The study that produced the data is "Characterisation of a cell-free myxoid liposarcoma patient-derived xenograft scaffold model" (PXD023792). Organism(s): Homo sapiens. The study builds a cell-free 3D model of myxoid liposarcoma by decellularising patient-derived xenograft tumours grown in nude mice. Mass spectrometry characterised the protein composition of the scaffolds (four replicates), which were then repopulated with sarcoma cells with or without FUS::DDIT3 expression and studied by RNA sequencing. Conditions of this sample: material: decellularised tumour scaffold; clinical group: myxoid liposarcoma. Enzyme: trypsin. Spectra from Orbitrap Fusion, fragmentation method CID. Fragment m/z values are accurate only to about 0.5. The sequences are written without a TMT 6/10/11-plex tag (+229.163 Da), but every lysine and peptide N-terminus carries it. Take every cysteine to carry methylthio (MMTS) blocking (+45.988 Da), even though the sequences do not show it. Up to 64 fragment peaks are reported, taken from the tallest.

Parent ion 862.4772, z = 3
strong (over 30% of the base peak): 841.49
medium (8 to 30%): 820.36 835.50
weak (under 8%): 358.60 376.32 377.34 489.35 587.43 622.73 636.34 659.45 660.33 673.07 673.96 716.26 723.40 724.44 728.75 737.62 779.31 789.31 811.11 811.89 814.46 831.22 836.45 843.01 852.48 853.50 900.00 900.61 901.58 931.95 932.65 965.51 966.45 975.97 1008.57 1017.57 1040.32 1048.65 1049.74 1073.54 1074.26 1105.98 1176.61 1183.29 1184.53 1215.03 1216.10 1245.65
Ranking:
1) AGKPVICATQM(ox)LESM(ox)IK (0.99)
Precursor error: +1.1 ppm
Bond coverage: 7 of 16
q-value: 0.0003
Annotated peaks: 376.32 -> y1; 489.35 -> y2; 723.40 -> y4; 852.48 -> y5; 965.51 -> y6; 622.73 -> b8^2+; 811.11 -> b11^2+; 931.95 -> b13^2+; 975.97 -> b14^2+; 835.50 -> y5-17; 377.34 -> y1 isotope; 836.45 -> y5-17 isotope; 853.50 -> y5 isotope; 966.45 -> y6 isotope